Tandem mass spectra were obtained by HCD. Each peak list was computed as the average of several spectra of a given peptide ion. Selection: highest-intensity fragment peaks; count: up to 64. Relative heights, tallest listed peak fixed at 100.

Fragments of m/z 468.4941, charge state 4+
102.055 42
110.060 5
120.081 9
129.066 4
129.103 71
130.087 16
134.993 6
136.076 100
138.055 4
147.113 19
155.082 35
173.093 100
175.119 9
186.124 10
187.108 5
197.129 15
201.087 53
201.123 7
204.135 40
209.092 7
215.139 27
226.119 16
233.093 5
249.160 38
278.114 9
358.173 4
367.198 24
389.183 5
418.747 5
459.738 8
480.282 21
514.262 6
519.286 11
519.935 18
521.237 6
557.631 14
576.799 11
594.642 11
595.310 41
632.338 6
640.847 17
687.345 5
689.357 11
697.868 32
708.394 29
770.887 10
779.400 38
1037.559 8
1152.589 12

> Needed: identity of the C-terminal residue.
It is lysine (K).

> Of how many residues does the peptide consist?
16 amino acid residues.

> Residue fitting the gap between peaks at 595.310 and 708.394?
Taking the difference yields 113.084, in agreement with leucine or isoleucine (L/I), residue mass 113.084.

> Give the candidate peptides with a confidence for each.
AEIYNKDSNKLDLYGK
Probability correct: 99%

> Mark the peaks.
imm. E 102.055
y1-H2O 129.103
y1-NH3 130.087
imm. Y 136.076
y1 147.113
a2 173.093
y2-H2O 186.124
y2-NH3 187.108
b2 201.087
y2 204.135
internal YN 278.114
internal NKD 358.173
y3 367.198
y7++ 418.747
y4 480.282
y9++ 519.286
y13+++ 519.935
internal YNKD 521.237
y14+++ 557.631
y10++ 576.799
y5 595.310
y11-NH3++ 632.338
y11++ 640.847
b12-H2O++ 687.345
y12-NH3++ 689.357
y12++ 697.868
y6 708.394
y13-NH3++ 770.887
y13++ 779.400
y9 1037.559
y10 1152.589